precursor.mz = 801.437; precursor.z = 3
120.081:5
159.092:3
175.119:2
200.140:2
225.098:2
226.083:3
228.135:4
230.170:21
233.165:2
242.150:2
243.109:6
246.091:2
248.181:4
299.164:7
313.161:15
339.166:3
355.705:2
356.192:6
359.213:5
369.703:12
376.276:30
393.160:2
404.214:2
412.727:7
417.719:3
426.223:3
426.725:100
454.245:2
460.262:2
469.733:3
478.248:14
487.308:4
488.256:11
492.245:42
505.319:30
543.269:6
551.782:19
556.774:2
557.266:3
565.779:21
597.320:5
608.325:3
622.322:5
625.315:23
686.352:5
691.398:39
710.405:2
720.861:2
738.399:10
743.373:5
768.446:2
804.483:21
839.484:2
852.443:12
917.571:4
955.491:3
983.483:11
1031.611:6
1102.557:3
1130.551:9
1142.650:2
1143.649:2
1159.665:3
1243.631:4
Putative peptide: [TMT6plex]-EEHLNMFIQNLLWEK[TMT6plex]
Confidence in the match: 0.99
Modifications: a TMT 6/10/11-plex tag on the N-terminus and a TMT 6/10/11-plex tag on K15 | Intensity explained: 85% | Backbone bonds with an ion: 14 of 14 | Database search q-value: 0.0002 | Measured neutral mass: 2401.289 Da
Peak identities:
120.081:5 "imm(F)"
159.092:3 "imm(W)"
175.119:2 "?"
200.140:2 "internal LN-CO"
225.098:2 "?"
226.083:3 "?"
228.135:4 "internal LN"
230.170:21 "whole tag"
233.165:2 "?"
242.150:2 "internal IQ"
243.109:6 "internal QN"
246.091:2 "internal NM"
248.181:4 "?"
299.164:7 "?"
313.161:15 "b3++"
339.166:3 "?"
355.705:2 "?"
356.192:6 "internal IQN"
359.213:5 "b1"
369.703:12 "b4++"
376.276:30 "y1"
393.160:2 "internal NMF"
404.214:2 "?"
412.727:7 "?"
417.719:3 "b5-H2O++"
426.223:3 "?"
426.725:100 "b5++"
454.245:2 "?"
460.262:2 "a2"
469.733:3 "?"
478.248:14 "?"
487.308:4 "y2-H2O"
488.256:11 "b2"
492.245:42 "b6++"
505.319:30 "y2"
543.269:6 "?"
551.782:19 "?"
556.774:2 "b7-H2O++"
557.266:3 "b7-NH3++"
565.779:21 "b7++"
597.320:5 "a3"
608.325:3 "?"
622.322:5 "b8++"
625.315:23 "b3"
686.352:5 "b9++"
691.398:39 "y3"
710.405:2 "a4"
720.861:2 "?"
738.399:10 "b4"
743.373:5 "b10++"
768.446:2 "?"
804.483:21 "y4"
839.484:2 "?"
852.443:12 "b5"
917.571:4 "y5"
955.491:3 "a6"
983.483:11 "b6"
1031.611:6 "y6"
1102.557:3 "a7"
1130.551:9 "b7"
1142.650:2 "y7-NH3"
1143.649:2 "y7-NH3 13C"
1159.665:3 "y7"
1243.631:4 "b8"

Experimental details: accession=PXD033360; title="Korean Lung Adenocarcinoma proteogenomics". The sample was obtained from Homo sapiens. The sample was digested using trypsin. Note that the data were acquired on Q Exactive with HCD fragmentation.